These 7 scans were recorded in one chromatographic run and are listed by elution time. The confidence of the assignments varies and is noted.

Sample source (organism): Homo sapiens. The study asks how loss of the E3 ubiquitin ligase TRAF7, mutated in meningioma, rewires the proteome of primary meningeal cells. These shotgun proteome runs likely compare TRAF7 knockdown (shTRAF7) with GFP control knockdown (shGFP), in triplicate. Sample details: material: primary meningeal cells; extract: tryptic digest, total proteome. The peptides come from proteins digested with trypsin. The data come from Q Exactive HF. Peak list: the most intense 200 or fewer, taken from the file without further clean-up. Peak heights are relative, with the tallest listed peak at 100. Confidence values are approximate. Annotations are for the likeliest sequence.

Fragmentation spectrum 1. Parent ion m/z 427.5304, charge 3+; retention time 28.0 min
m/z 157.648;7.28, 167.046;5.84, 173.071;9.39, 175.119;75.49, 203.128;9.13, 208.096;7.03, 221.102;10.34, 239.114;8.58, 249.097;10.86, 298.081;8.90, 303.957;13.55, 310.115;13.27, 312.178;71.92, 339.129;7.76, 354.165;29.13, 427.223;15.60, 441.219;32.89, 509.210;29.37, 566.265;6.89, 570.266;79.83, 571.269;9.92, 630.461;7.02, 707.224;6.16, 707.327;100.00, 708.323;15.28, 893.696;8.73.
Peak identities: nothing assigned
Call: no reliable match

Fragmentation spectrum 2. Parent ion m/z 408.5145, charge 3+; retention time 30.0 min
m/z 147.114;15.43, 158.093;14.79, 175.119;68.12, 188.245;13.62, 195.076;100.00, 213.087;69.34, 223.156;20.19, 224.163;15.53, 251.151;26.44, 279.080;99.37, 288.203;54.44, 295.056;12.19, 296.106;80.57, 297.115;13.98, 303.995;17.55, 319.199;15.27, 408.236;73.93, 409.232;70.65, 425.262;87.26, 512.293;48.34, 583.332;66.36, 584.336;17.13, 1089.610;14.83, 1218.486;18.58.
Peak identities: nothing assigned
Call: unidentified

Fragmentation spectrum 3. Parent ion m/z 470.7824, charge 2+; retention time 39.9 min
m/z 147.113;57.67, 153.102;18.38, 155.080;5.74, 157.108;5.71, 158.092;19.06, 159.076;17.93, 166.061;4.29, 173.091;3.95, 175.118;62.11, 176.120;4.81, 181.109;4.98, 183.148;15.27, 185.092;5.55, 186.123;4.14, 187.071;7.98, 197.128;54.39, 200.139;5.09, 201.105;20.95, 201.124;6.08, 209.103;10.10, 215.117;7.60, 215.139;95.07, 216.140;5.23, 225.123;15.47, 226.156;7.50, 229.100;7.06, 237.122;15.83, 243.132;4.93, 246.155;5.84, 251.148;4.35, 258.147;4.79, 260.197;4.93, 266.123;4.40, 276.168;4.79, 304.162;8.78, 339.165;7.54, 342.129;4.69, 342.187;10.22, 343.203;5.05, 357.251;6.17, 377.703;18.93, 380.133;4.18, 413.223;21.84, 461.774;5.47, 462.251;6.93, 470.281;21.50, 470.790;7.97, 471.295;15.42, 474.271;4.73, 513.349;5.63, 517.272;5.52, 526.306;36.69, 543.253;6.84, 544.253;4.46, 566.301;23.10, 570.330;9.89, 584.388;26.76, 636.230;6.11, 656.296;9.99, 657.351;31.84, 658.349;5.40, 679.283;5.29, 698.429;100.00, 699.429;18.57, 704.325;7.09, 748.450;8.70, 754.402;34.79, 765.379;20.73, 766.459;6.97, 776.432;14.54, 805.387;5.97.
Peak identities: 147.113 is y1 +K, 260.197 is y2 +I, 357.251 is y3 +P, 513.349 is y4 +R, 584.388 is y5 +A, 698.429 is y6 +N, 243.132 is b2 +EI, 225.123 is b2-H2O, 339.165 is b3-H2O, 566.301 is b5-H2O, 215.139 is a2, 461.774 is precursor-H2O^2, 342.187 is internal-NAR, 216.140 is a2 isotope, 699.429 is y6 isotope
Call: EINARPIK 0.99
Molecular formula: C41H73N13O12 | Intensity explained: 36% | Taxon: Homo sapiens

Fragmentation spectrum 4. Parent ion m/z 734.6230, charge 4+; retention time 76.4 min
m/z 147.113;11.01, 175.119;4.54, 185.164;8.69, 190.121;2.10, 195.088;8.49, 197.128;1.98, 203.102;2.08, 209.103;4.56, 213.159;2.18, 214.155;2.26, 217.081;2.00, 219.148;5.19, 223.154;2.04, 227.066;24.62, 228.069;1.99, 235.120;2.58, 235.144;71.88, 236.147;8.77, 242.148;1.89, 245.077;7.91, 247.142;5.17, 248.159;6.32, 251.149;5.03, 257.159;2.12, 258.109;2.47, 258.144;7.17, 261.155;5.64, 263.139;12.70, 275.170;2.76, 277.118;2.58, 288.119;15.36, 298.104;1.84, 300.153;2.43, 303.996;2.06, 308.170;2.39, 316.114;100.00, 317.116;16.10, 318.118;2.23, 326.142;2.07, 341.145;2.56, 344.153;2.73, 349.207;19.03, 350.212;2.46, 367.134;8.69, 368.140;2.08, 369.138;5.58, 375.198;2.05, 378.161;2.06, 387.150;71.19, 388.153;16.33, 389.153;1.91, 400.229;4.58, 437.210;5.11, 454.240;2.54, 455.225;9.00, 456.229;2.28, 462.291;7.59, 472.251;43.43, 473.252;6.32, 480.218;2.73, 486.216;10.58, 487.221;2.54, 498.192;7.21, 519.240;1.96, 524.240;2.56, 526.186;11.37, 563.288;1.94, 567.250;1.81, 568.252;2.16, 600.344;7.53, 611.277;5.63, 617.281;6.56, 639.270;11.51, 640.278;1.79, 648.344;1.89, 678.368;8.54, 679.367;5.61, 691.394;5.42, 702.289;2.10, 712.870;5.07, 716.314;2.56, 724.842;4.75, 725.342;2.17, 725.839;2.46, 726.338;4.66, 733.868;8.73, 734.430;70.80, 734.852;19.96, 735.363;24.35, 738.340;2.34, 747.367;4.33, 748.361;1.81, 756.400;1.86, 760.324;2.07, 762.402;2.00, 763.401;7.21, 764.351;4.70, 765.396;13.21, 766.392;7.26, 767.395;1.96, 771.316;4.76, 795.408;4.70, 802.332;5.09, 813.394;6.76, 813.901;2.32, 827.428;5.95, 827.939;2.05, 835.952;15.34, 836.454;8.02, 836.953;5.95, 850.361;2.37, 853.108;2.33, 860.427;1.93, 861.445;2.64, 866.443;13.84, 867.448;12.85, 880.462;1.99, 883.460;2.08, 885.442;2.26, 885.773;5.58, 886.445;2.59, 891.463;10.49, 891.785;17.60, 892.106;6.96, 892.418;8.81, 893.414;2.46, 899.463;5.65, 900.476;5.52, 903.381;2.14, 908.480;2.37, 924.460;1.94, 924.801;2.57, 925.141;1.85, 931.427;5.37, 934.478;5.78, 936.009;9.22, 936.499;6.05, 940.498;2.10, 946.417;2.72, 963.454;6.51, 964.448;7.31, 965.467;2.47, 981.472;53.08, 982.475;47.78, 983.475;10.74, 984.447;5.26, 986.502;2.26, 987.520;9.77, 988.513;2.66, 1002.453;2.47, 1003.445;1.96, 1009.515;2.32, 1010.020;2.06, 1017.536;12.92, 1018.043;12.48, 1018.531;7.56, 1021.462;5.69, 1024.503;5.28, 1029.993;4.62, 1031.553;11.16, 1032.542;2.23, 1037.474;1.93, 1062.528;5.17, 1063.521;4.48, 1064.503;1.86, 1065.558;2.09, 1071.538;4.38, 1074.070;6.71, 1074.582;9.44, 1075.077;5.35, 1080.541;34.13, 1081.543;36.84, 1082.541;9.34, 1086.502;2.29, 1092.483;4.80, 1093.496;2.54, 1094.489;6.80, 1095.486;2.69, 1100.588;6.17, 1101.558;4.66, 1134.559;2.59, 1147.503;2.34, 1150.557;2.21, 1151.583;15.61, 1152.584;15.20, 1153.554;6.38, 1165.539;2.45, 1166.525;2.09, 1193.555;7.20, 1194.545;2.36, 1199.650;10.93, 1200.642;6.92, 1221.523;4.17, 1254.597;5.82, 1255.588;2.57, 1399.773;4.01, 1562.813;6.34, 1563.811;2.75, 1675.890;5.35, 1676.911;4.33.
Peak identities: nothing assigned
Call: unidentified

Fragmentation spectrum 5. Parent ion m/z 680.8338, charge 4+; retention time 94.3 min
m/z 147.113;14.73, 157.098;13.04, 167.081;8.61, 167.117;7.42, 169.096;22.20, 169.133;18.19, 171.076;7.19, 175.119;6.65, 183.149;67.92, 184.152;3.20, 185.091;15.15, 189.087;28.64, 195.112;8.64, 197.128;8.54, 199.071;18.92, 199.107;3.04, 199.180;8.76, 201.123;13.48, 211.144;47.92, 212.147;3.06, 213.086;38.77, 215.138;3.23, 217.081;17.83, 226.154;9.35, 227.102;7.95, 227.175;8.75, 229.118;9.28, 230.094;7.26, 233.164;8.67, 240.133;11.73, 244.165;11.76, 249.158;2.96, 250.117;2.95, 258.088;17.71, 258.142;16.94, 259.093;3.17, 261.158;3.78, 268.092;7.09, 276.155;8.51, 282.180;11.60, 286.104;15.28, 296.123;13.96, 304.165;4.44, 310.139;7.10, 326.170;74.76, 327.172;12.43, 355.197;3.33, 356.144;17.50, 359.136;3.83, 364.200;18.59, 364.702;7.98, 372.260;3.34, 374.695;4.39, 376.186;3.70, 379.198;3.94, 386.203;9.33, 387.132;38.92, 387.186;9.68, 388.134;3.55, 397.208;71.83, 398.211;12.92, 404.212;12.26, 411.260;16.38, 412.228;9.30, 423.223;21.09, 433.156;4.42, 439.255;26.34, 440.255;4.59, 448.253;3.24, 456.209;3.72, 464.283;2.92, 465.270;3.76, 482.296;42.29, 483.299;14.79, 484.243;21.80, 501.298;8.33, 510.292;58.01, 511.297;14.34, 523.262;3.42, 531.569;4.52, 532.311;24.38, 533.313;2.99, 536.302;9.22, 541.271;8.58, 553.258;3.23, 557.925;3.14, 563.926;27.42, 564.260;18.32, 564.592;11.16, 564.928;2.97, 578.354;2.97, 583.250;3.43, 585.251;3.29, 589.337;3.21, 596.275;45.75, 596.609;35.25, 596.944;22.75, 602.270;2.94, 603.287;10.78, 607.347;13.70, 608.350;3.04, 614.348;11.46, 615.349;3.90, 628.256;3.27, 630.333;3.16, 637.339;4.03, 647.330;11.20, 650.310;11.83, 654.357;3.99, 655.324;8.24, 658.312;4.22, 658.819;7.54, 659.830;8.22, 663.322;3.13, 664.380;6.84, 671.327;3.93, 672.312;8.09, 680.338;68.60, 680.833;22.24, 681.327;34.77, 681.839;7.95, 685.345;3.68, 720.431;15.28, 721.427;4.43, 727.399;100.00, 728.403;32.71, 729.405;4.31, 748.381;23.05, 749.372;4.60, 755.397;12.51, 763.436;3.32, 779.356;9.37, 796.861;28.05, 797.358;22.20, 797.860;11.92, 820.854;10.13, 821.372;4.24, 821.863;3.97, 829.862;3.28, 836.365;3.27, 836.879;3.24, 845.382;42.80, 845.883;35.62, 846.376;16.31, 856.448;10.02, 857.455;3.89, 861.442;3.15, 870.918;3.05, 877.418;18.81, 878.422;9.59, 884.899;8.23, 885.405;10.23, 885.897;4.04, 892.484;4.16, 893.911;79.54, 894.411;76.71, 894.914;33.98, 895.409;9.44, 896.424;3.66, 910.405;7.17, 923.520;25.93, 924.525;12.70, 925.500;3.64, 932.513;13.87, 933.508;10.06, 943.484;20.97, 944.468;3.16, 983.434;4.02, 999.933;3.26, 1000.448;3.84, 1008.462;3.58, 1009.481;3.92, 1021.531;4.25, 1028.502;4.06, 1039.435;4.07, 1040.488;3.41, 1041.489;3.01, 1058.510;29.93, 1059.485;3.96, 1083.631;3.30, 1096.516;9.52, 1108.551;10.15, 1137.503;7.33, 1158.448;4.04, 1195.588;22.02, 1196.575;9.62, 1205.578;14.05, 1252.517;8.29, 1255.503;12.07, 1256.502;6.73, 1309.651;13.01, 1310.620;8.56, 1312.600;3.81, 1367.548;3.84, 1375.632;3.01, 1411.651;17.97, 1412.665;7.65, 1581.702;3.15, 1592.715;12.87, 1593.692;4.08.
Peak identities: 147.113 is y1 +K, 244.165 is y2 +P, 372.260 is y3 +K, 501.298 is y4 +E, 630.333 is y5 +E, 727.399 is y6 +P, 364.200 is y6^2, 276.155 is y7^3 +V, 923.520 is y8 +P, 1309.651 is y11 +PC[Carbamidomethyl]E, 655.324 is y11^2, 217.081 is b2 +DT, 1312.600 is b12, 1411.651 is b13 +V, 226.154 is y2-H2O, 355.197 is y6-H2O^2, 1195.588 is y10-NH3, 199.071 is b2-H2O, 286.104 is b3-H2O, 189.087 is a2, 680.833 is precursor^4, 364.702 is y6^2 isotope, 728.403 is y6 isotope, 729.405 is y6 2nd isotope, 924.525 is y8 isotope, 1412.665 is b13 isotope
Call: DTSSEEVNLSHIVPC[Carbamidomethyl]EPVPEEKPK 0.90
Molecular formula: C116H186N30O43S | Intensity explained: 16% | Taxon: Homo sapiens

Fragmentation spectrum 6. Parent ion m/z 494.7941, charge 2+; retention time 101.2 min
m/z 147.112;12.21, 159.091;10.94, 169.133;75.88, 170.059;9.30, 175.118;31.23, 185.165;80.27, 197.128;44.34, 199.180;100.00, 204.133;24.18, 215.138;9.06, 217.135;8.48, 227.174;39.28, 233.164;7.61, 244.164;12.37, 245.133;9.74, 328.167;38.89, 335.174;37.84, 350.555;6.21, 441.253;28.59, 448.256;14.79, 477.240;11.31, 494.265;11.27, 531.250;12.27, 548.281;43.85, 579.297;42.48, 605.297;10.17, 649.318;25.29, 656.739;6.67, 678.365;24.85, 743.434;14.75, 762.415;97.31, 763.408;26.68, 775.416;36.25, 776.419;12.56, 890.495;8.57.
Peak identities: 175.118 is y1 +R, 548.281 is y4 +PFE, 762.415 is y6 +LT, 227.174 is b2 +LI, 531.250 is y4-NH3, 199.180 is a2
Call: LILTPFER 0.80; else VIPVMLMGK with an M+1 precursor 0.10
Different peptides fit this precursor.

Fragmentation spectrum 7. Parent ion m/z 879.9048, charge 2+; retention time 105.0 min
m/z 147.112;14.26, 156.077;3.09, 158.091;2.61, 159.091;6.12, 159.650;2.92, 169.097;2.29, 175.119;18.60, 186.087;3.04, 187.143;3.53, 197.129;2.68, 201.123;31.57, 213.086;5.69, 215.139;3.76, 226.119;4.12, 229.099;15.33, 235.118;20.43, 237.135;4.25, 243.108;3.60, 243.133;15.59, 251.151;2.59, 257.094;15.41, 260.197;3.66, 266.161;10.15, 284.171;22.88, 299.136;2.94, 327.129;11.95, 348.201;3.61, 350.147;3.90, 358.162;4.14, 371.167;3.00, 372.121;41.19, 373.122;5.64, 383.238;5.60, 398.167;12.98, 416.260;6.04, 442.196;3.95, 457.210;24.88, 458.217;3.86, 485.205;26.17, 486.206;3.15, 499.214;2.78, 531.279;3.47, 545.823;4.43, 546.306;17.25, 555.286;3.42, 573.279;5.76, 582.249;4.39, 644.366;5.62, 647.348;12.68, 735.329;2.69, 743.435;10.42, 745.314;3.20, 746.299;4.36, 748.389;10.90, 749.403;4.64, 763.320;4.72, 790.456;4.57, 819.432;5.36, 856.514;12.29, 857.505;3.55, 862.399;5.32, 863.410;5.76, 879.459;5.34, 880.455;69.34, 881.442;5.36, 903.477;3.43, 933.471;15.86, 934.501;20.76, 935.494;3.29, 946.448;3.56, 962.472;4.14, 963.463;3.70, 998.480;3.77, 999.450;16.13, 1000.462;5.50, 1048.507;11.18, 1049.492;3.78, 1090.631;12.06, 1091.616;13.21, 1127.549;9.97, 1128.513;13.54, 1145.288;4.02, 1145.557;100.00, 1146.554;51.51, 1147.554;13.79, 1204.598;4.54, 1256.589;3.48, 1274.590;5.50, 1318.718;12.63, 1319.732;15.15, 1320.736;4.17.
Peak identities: nothing assigned
Call: no confident match